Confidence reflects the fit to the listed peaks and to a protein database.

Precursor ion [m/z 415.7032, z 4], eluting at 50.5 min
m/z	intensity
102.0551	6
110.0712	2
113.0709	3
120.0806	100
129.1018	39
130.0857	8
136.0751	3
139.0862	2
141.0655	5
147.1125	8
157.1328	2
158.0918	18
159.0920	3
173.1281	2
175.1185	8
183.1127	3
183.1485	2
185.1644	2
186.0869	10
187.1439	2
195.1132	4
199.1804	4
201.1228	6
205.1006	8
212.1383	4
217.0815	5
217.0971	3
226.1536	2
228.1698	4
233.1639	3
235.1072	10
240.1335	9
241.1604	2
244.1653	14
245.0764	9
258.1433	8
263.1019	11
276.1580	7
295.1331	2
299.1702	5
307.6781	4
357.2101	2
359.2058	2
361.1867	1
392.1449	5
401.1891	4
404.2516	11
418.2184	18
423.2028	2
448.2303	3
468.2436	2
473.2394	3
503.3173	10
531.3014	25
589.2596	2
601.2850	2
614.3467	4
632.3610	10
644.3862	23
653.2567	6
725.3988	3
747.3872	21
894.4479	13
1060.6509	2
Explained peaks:
147.11,y1
276.16,y2
404.25,y3
503.32,y4
632.36,y5
747.39,y6
894.45,y7
423.20,b3
653.26,b5
129.10,y1-H2O
130.09,y1-NH3
258.14,y2-H2O
614.35,y5-H2O
307.68,y5-H2O^2
212.14,b2-CH4SO
359.21,b3-CH4SO
589.26,b5-CH4SO
217.08,int. DE-CO
228.17,int. VK
235.11,int. FD-CO
245.08,int. DE
263.10,int. FD
357.21,int. EVK
392.14,int. FDE
102.06,imm(E)
120.08,imm(F)
Match: M[Oxidation]KFDDLFDEVKEK
P(correct): 99%
Mods: oxidation on M1
Elemental formula: C74H114N16O25S
Calculated mass: 1658.7862 Da
Error: -1.5 ppm
Share of listed intensity explained: 59%
Cleavages seen: 9 of 12
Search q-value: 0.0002

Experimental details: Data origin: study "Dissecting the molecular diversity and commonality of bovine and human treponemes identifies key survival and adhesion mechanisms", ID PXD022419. Sample details: material: cell pellet. Protein cleavage by trypsin. These spectra were measured on Q Exactive.